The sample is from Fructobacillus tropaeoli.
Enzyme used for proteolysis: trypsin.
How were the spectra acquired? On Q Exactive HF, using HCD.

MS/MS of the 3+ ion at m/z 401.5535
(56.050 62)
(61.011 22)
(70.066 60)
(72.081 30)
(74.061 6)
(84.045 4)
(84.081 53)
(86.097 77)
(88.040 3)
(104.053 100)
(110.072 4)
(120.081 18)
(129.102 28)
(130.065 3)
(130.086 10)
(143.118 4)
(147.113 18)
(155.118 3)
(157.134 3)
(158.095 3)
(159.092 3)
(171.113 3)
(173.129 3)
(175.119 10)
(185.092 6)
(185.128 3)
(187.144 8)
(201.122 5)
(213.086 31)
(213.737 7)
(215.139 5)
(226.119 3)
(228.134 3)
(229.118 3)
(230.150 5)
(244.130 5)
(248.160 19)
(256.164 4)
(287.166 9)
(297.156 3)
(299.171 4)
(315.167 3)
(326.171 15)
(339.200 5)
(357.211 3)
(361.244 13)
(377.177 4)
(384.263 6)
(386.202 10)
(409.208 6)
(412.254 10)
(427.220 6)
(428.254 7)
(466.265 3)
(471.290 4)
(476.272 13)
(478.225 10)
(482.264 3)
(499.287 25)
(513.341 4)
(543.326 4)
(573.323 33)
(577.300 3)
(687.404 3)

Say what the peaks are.
mz,ion
147.113,y(1) +K
74.061,y(1)(2+)
248.160,y(2) +T
361.244,y(3) +L
476.272,y(4) +D
573.323,y(5) +P
287.166,y(5)(2+)
244.130,b(2) +N[+0.9840]K
357.211,b(3) +I
428.254,b(4) +A
499.287,b(5) +A
129.102,y(1)-18
130.086,y(1)-17
230.150,y(2)-18
226.119,b(2)-18
339.200,b(3)-18
482.264,b(5)-17
88.040,a(1)
471.290,a(5)
157.134,int. IA-28
185.092,int. PD-28
185.128,int. IA
187.144,int. LT-28
201.122,int. DL-28
213.086,int. PD
215.139,int. LT
229.118,int. DL
256.164,int. IAA
326.171,int. PDL
384.263,int. KIAA
427.220,int. PDLT
70.066,Imm-P
84.081,Imm-K-17
86.097,Imm-L/I
104.053,Imm-M

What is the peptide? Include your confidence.
* N[+0.9840]KIAAMPDLTK	almost certain